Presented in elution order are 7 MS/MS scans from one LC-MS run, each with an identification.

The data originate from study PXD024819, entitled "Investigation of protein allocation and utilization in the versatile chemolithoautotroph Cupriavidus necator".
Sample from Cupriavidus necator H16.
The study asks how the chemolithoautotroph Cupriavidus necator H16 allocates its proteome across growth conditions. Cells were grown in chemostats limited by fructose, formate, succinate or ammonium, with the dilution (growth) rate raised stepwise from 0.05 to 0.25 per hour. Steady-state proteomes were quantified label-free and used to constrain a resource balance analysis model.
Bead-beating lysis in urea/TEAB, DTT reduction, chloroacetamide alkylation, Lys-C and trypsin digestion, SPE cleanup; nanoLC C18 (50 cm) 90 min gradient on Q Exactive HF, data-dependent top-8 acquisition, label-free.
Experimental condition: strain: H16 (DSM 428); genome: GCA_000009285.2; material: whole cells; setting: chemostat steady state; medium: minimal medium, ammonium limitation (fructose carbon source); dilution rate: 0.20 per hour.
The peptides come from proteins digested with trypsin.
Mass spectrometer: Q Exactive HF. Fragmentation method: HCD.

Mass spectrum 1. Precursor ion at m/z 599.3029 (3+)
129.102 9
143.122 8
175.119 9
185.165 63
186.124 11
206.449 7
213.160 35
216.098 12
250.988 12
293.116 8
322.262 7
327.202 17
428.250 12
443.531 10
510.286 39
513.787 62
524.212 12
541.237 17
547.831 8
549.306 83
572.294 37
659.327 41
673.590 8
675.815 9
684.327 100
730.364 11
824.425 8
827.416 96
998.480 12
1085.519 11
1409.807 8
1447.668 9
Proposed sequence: VINTPGQSGNPASPHYR with an M+1 precursor
Estimated confidence: 99%
Peak annotations: 684.327: y13 2+; 827.416: y7; 185.165: a2; 659.327: y5; 572.294: y4; 213.160: b2; 327.202: b3; 541.237: int. PGQSGN; 998.480: y9; 216.098: int. NT; 428.250: b4; 1085.519: y10; 730.364: y6; 675.815: y13-NH3 2+; 175.119: y1

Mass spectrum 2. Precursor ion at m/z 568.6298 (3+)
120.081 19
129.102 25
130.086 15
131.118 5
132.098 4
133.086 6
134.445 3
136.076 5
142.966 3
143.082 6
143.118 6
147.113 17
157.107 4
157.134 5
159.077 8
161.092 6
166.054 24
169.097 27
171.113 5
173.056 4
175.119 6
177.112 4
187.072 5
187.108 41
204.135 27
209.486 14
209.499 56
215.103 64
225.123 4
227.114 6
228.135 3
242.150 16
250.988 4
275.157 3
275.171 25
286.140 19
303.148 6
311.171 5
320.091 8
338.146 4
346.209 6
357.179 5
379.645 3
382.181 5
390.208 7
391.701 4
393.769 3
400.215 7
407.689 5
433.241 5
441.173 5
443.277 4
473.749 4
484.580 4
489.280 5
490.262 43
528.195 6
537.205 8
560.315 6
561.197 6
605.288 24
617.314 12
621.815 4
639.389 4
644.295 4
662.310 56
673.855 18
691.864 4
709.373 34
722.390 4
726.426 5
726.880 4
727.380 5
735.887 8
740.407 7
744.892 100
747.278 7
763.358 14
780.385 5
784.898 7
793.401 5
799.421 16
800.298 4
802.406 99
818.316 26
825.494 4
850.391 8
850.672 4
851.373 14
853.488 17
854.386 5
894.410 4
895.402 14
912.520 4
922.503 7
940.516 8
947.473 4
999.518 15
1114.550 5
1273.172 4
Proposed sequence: VDAAIRGGLSTGN[+0.9840]GSAAGK with an M+1 precursor
Estimated confidence: 90%
Peak annotations: 744.892: y17 2+; 802.406: y18 2+; 215.103: b2; 662.310: y8; 490.262: y6; 187.108: a2; 709.373: y16 2+; 204.135: y2; 129.102: y1-H2O; 275.171: y3; 605.288: y7; 286.140: b3; 673.855: y15 2+; 853.488: b9; 147.113: y1; 130.086: y1-NH3; 763.358: y9; 617.314: y14 2+; 159.077: int. TG; 940.516: b10; 735.887: y17-H2O 2+; 850.391: y10; 740.407: b8; 922.503: b10-H2O; 143.082: int. AA; 143.118: int. GL-CO; 303.148: y7 2+; 346.209: y4; 357.179: b4; 187.072: int. DA; 793.401: y18-H2O 2+; 382.181: y9 2+; 171.113: int. GL; 433.241: y5; 173.056: int. GN[+0.9840]; 912.520: a10; 825.494: a9; 644.295: y8-H2O; 722.390: b8-H2O; 228.135: int. GGL

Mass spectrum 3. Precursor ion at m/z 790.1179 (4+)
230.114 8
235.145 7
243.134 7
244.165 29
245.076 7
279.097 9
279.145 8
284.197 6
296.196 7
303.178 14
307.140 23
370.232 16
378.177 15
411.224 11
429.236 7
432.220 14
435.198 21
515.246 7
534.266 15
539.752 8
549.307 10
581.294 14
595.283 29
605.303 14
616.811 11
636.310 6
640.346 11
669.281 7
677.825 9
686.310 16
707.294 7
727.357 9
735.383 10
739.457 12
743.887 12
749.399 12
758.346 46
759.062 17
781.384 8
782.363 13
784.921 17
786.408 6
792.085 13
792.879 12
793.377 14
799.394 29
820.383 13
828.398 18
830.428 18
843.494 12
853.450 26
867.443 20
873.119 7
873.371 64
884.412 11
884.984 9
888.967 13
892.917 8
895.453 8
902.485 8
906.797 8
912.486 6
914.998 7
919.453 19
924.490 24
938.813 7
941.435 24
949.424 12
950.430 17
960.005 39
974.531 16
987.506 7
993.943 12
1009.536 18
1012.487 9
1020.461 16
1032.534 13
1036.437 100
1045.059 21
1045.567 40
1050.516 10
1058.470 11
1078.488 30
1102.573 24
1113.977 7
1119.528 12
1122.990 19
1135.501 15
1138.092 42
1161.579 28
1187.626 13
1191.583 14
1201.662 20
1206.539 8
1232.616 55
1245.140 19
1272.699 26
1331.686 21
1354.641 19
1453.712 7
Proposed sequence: LSDAQGNLIEESDEAMVYLHGGYDGTFPK with an M+1 precursor
Estimated confidence: 99%
Peak annotations: 1078.488: y10; 799.394: b8; 244.165: y2; 941.435: y9; 1122.990: y20 2+; 1354.641: y12; 828.398: y15 2+; 950.430: y17 2+; 686.310: b7; 1191.583: y11; 793.377: y14 2+ M+1; 782.363: b8-NH3; 993.943: y18 2+; 792.879: y14 2+; 1058.470: y19 2+; 884.412: y8; 549.307: y5; 677.825: y12 2+; 727.357: y13 2+; 539.752: y10 2+; 892.917: y16 2+; 895.453: b9-NH3; 781.384: b8-H2O; 515.246: b5; 669.281: b7-NH3; 1453.712: y13; 1113.977: y20-H2O 2+; 912.486: b9

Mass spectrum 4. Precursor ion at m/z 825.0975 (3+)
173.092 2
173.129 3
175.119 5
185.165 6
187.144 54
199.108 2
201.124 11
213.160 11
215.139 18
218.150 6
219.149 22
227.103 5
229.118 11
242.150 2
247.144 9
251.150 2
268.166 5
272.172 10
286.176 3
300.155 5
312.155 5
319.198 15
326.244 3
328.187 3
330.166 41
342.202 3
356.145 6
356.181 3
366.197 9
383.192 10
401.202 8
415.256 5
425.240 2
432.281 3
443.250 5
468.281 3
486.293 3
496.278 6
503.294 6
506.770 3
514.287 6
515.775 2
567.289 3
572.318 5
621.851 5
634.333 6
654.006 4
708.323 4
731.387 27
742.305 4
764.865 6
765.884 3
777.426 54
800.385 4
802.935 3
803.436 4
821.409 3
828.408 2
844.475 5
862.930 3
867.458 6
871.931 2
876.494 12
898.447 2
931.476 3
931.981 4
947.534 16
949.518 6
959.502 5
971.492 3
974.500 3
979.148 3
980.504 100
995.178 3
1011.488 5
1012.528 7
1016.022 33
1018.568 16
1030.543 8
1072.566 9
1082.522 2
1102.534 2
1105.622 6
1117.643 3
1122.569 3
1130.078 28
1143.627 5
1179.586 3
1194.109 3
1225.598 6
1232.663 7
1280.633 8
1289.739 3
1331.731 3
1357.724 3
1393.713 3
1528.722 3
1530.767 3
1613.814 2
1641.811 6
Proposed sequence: TLDLAPEEWEAIRPFC[+57.0215]LITAK
Estimated confidence: 99%
Peak annotations: 980.504: y16 2+; 187.144: a2; 330.166: b3; 1016.022: y17 2+; 1130.078: y19 2+; 215.139: b2; 319.198: y3; 229.118: int. LD; 201.124: y2-NH3; 1072.566: y18 2+; 496.278: b5-H2O; 218.150: y2; 356.145: int. PEE; 1105.622: y9; 949.518: y8; 867.458: y14 2+; 514.287: b5; 300.155: int. DLA; 443.250: b4; 227.103: int. PE; 268.166: int. ITA-H2O; 312.155: b3-H2O; 415.256: y4-NH3; 803.436: y13 2+ M+1; 742.305: int. PEEWEA; 931.981: y15 2+; 802.935: y13 2+; 1289.739: y11; 971.492: y16-H2O 2+; 486.293: a5; 342.202: int. LDL; 286.176: int. ITA; 432.281: y4; 199.108: int. PE-CO; 173.092: int. TA; 425.240: b4-H2O

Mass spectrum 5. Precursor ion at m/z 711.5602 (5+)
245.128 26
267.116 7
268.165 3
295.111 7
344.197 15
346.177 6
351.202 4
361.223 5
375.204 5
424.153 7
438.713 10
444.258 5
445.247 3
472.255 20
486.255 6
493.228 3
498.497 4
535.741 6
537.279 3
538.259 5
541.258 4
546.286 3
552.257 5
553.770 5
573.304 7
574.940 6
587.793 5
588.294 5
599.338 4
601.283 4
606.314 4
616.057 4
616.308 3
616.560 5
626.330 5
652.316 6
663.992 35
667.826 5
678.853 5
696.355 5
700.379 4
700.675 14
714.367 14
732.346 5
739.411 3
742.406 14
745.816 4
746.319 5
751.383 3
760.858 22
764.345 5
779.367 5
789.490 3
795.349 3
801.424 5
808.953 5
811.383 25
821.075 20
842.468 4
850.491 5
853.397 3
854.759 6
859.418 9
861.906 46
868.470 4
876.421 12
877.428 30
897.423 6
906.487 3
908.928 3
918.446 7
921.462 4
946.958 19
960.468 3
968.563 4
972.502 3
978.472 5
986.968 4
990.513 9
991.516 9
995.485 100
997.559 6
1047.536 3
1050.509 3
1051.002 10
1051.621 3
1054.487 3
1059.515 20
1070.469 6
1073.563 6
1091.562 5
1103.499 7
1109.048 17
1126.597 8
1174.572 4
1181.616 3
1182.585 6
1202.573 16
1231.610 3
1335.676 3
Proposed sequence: LGSEVLDYITPFVQPGITTGEIDRLC[+57.0215]HAYMR with an M+2 precursor
Estimated confidence: 99%
Peak annotations: 995.485: y17 2+; 861.906: y14 2+; 663.992: y17 3+; 877.428: b8; 245.128: int. PF; 811.383: y13 2+; 760.858: y12 2+; 821.075: y21 3+; 1059.515: y18 2+; 472.255: int. PFVQ; 946.958: y16 2+; 1109.048: y19 2+; 344.197: int. PFV; 714.367: b7; 1051.002: y18-NH3 2+; 859.418: b8-H2O; 991.516: b9 M+1; 990.513: b9; 918.446: y15 2+; 295.111: int. YM; 267.116: int. YM-CO; 574.940: y14 3+; 854.759: y22 3+; 1182.585: y20 2+; 486.255: b5; 346.177: int. TPF; 553.770: y8 2+; 1091.562: b10; 667.826: y10 2+; 626.330: int. PFVQPG; 375.204: int. FVQ; 696.355: b7-H2O; 732.346: y11 2+; 986.968: y17-NH3 2+; 599.338: b6; 541.258: y13 3+; 445.247: int. TPFV; 972.502: b9-H2O; 268.165: int. PGI; 493.228: int. DYIT; 853.397: y14-NH3 2+; 1050.509: y18-H2O 2+; 1335.676: b12

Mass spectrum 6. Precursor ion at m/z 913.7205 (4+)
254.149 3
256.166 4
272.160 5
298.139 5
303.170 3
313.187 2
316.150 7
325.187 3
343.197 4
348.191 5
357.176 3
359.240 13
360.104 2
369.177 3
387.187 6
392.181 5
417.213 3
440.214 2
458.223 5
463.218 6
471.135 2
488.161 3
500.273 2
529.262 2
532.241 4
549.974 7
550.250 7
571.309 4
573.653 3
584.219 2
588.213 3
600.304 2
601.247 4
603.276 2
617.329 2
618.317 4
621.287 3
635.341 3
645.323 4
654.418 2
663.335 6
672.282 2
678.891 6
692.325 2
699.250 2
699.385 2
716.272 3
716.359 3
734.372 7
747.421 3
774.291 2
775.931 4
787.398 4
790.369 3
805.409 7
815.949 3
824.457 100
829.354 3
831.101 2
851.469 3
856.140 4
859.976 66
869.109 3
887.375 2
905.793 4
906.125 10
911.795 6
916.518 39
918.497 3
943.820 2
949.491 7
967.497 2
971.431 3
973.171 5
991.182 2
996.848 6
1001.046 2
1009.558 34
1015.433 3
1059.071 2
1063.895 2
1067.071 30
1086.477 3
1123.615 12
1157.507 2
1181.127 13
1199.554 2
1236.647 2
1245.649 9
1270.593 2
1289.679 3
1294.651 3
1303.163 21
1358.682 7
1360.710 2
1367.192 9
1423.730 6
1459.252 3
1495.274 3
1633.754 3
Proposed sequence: AYLDSLAALQDEDLDWLAPGHGFLIARPQDAIR with an M+1 precursor
Estimated confidence: 99%
Peak annotations: 824.457: y15 2+; 859.976: y16 2+; 916.518: y17 2+; 1009.558: y18 2+; 1067.071: y19 2+; 1303.163: y23 2+; 359.240: y3; 1181.127: y21 2+; 1123.615: y20 2+; 1245.649: y22 2+; 1367.192: y24 2+; 550.250: b5; 316.150: int. LDS; 549.974: y15 3+; 805.409: b8; 734.372: b7; 949.491: y25 3+; 1358.682: y24-NH3 2+; 663.335: b6; 463.218: b4; 678.891: y12 2+; 387.187: int. DSLA; 911.795: y24 3+; 1423.730: y25 2+; 996.848: y27 3+; 973.171: y26 3+; 392.181: int. YLD; 298.139: int. LDS-H2O; 348.191: b3; 272.160: int. SLA; 532.241: b5-H2O; 256.166: int. LAA; 645.323: b6-H2O; 787.398: b8-H2O; 775.931: y14 2+; 343.197: int. SLAA; 573.653: y16 3+; 716.359: b7-H2O; 747.421: y13 2+; 488.161: int. QDED; 869.109: y23 3+; 851.469: y16-NH3 2+; 815.949: y15-NH3 2+; 1459.252: y26 2+; 635.341: a6; 357.176: int. LQD; 1294.651: y23-NH3 2+; 254.149: int. SLA-H2O; 918.497: b9; 1633.754: b15; 360.104: int. DED; 313.187: int. ALQ; 1001.046: y18-NH3 2+; 1236.647: y22-H2O 2+; 699.385: y6

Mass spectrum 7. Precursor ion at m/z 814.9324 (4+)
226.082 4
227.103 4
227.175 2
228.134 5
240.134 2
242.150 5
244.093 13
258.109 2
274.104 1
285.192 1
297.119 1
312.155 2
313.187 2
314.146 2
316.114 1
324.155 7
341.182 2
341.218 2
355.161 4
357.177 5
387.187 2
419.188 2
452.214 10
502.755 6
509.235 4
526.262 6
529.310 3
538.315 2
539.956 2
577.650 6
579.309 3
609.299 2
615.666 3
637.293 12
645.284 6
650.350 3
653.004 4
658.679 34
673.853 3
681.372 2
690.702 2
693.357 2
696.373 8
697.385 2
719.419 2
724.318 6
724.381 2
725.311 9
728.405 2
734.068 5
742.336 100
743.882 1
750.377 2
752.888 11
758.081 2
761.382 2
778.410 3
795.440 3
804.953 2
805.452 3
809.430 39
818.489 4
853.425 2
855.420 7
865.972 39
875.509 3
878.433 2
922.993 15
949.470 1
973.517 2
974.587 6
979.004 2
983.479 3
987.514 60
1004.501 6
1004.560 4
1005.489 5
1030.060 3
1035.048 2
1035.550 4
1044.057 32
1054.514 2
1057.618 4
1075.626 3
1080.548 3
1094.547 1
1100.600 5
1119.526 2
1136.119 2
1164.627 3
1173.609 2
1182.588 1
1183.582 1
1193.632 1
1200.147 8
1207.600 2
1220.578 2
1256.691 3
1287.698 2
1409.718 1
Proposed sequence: RLQALAVDHPGGMTGLLNELLAGALPPEQGQS with an M+3 precursor
Estimated confidence: 99%
Peak annotations: 742.336: y7; 987.514: b19 2+; 865.972: b17 2+; 809.430: b16 2+; 658.679: b19 3+; 1044.057: b20 2+; 922.993: b18 2+; 244.093: int. NE; 637.293: int. PPEQGQ; 752.888: b15 2+; 452.214: int. PPEQ; 725.311: y7-NH3; 696.373: b20 3+; 1200.147: b24 2+; 324.155: int. PPE; 855.420: y8; 577.650: b17 3+; 645.284: y6; 734.068: b21 3+; 357.177: int. LNE; 228.134: int. LN; 242.150: int. LQ; 1100.600: b21 2+; 509.235: int. PPEQG; 1035.550: b20-NH3 2+; 355.161: int. PEQ; 226.082: int. NE-H2O; 1004.560: b9; 227.103: int. PE; 983.479: y10; 1164.627: b23 2+; 673.853: b13 2+; 1256.691: b25 2+; 615.666: b18 3+; 724.381: b14 2+; 1136.119: b22 2+; 979.004: b19-NH3 2+; 341.218: int. LLN; 313.187: int. LQA; 227.175: int. LL; 1035.048: b20-H2O 2+; 539.956: b16 3+; 258.109: int. EQ; 1054.514: y11; 314.146: int. QGQ; 419.188: y4; 1409.718: y14; 743.882: b15-H2O 2+; 274.104: y3-NH3